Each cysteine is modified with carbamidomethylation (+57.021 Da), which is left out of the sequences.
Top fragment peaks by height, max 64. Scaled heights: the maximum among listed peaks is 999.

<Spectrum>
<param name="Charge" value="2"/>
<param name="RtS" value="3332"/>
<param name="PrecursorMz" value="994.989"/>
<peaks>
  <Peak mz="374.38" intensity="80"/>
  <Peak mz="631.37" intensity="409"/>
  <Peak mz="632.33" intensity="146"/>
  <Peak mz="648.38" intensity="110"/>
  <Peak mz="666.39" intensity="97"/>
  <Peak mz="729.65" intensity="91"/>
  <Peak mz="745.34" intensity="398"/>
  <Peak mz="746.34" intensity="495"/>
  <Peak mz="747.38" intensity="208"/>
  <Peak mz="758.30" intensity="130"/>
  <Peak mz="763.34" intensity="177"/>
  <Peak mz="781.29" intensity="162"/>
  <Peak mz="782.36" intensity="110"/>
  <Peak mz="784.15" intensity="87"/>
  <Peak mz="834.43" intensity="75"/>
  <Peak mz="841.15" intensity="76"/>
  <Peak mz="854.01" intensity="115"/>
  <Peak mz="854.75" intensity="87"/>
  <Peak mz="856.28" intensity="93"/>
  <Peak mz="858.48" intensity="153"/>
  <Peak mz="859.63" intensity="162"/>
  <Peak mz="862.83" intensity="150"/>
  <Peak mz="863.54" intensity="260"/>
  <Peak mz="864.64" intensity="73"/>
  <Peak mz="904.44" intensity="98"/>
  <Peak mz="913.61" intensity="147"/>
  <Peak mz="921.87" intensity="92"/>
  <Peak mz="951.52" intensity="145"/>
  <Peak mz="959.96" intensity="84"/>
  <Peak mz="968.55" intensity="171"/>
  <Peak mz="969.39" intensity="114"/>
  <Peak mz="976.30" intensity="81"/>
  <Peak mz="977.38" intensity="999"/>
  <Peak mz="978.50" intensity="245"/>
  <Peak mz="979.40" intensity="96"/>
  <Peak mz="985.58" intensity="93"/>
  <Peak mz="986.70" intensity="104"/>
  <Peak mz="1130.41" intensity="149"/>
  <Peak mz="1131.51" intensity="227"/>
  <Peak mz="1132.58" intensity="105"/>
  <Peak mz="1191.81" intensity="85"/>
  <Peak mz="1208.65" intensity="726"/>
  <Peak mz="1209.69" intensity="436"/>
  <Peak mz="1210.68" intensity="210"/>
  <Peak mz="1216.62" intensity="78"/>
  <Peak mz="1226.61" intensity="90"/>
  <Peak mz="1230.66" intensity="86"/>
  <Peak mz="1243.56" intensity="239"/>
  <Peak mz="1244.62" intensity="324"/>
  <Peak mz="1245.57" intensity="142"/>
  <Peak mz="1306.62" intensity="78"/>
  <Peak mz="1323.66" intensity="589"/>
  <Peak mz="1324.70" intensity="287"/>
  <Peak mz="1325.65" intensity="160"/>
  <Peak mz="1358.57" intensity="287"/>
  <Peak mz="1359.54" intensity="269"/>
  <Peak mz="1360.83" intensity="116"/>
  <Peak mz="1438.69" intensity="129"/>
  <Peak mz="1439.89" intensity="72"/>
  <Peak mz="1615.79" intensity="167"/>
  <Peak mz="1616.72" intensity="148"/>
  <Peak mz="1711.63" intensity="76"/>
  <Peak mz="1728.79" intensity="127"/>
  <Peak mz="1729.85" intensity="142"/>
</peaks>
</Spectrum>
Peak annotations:
- y6+, 631.37
- y7+, 745.34
- y8+, 858.48
- y12+, 1208.65
- y13+, 1323.66
- y14+, 1438.69
- y15++, 784.15
- y16++, 834.43
- y17++, 862.83
- y18++, 913.61
- b6+, 666.39
- b7+, 781.29
- b11+, 1131.51
- b12+, 1244.62
- b13+, 1358.57
- b16+, 1615.79
- b17+, 1728.79
- b18++, 921.87
- y13-NH3+, 1306.62
- y17-H2O++, 854.01
- b6-H2O+, 648.38
- b7-H2O+, 763.34
- b10-H2O+, 976.30
- b10-NH3+, 977.38
- b12-H2O+, 1226.61
- b17-NH3+, 1711.63
- a12+, 1216.62
- y6+ isotope, 632.33
- b11+ isotope, 1132.58
- y12+ isotope, 1209.69
- b12+ isotope, 1245.57
- y13+ isotope, 1324.70
- b13+ isotope, 1359.54
- b16+ isotope, 1616.72
- b17+ isotope, 1729.85
Match: YTGTQDN[Deamidated]GGVHINSGIINK [0.95]
Mods: deamidation on N7; Formula: C84H133N25O31; Cleavages seen: 13 of 18; Protein: Neutral metalloproteinase (HNR31_000623, A0A7V9Z4I5); Location: 455-473; Measured neutral mass: 1987.963 Da

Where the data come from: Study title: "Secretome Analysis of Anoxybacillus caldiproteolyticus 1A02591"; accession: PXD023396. This one is from Thermaerobacillus caldiproteolyticus. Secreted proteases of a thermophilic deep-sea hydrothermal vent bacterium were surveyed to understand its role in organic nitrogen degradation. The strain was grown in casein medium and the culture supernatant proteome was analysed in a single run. Experimental condition: strain: 1A02591; material: culture supernatant (secretome); medium: casein medium (0.3% casein, 0.2% yeast extract, artificial seawater, pH 7.5); time: 12 h growth at 55°C; extract: TCA/acetone precipitated proteins, trypsin digest; genome: JAEILW000000000. Proteolysis was carried out with trypsin. The instrument was LTQ Orbitrap Elite, and the fragmentation method was CID. Low-resolution MS/MS; allow 0.5 m/z on fragment masses.